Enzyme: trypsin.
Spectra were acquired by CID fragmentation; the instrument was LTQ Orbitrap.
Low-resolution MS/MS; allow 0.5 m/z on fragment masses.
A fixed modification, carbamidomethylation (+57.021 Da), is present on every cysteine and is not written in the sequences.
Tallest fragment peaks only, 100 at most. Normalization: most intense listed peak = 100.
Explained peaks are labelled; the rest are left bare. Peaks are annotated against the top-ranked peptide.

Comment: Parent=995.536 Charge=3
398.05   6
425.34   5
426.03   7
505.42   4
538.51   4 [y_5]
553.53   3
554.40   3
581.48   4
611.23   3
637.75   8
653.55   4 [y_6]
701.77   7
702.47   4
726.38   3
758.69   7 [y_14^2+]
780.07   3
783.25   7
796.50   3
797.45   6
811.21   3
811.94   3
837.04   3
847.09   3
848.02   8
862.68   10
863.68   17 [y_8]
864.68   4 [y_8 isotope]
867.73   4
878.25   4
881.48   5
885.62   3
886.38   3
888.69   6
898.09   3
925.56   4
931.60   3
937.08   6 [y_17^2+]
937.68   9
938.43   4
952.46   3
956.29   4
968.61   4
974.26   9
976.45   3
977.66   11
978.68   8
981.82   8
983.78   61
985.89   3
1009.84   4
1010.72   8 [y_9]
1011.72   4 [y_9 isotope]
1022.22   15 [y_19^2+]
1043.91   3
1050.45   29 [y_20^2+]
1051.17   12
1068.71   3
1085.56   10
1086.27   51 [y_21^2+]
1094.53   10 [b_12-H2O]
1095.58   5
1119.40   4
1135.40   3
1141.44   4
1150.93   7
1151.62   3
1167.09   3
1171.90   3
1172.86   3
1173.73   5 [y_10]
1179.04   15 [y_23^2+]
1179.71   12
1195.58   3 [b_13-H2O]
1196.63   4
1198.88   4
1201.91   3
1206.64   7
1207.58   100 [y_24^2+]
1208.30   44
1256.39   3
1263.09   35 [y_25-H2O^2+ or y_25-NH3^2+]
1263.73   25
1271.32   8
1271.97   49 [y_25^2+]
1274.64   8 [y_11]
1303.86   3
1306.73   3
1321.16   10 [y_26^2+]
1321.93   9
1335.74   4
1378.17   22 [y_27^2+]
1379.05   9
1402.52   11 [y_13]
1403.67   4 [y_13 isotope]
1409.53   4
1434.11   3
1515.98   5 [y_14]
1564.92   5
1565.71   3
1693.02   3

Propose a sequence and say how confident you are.
QTNVQGGEAGGITQQIGATYFPIDAIK(+4.03)AK(+4.03) (confidence 99%)

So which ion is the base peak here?
m/z 1207.58 is y_24^2+: the last 24 residues (GGEAGGITQQIGATYFPIDAIKAK), charge 2+.

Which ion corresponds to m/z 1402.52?
The signal at m/z 1402.52 is annotated y_13: the last 13 residues (GATYFPIDAIKAK), charge 1+.

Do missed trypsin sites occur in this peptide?
None present.

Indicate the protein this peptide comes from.
Eukaryotic translation initiation factor 5B (FUN12, P39730), residues 427 to 455.